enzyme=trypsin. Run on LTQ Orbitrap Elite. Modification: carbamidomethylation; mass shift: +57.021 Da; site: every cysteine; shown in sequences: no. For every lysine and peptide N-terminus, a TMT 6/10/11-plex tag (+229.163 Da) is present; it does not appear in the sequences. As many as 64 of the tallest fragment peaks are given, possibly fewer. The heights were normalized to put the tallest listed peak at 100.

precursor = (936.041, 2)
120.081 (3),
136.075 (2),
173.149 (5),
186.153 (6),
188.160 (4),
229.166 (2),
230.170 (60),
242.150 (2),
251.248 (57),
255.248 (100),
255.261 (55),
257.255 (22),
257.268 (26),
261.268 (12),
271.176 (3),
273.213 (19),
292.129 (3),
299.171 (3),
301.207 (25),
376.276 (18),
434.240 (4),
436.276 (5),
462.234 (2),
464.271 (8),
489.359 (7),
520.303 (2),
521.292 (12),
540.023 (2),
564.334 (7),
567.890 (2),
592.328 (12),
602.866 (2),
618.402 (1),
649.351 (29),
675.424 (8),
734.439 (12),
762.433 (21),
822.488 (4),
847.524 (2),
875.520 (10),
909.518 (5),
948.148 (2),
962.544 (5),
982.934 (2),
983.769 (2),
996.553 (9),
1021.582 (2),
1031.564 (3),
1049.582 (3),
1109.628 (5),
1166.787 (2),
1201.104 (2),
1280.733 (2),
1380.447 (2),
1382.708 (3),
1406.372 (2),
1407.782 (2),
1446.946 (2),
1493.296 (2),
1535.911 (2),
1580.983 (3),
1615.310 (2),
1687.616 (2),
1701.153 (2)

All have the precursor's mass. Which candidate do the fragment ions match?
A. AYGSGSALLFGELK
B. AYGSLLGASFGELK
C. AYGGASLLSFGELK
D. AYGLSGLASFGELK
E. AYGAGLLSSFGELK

(E)
b and y ions matched: 11 for A, 13 for B, 14 for C, 13 for D and 17 for E.

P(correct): 0.99
Annotated peaks: 120.081 is imm F; 136.075 is imm Y; 230.170 is tag ion; 242.150 is int(AGL); 273.213 is a1; 292.129 is int(YGA); 299.171 is int(GAGL); 301.207 is b1; 376.276 is y1; 436.276 is a2; 464.271 is b2; 489.359 is y2; 521.292 is b3; 564.334 is a4; 592.328 is b4; 602.866 is y9-H2O(2+); 618.402 is y3; 649.351 is b5; 675.424 is y4; 734.439 is a6; 762.433 is b6; 822.488 is y5; 847.524 is a7; 875.520 is b7; 909.518 is y6; 962.544 is b8; 996.553 is y7; 1021.582 is a9; 1031.564 is b9-H2O; 1049.582 is b9; 1382.708 is b12